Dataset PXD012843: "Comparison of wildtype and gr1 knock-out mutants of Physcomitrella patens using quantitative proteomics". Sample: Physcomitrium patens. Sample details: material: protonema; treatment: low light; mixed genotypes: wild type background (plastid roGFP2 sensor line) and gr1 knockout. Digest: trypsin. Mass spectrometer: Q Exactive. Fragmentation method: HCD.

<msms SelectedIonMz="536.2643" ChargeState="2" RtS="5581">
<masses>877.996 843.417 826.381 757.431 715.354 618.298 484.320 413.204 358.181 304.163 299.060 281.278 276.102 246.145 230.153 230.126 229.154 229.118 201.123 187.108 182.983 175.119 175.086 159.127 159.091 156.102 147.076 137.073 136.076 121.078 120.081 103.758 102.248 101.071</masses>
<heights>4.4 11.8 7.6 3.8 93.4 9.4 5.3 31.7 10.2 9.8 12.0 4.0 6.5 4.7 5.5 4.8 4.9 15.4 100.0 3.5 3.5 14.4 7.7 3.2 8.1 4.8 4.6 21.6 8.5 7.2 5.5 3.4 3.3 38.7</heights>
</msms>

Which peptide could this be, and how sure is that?
DIQPWQER [0.99]

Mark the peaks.
201.123 a(2), 715.354 y(5), 101.071 Q immonium, 413.204 y(6)-H2O 2+, 229.118 b(2), 175.119 y(1), 843.417 y(6), 358.181 y(5) 2+, 304.163 y(2), 618.298 y(4), 159.091 W immonium, 826.381 y(6)-NH3

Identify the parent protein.
Photosystem II CP43 reaction center protein (psbC, Q6YXN9), residues 383 to 390.

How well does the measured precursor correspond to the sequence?
The mass error is -0.4 ppm, as the calculated m/z is 536.2645.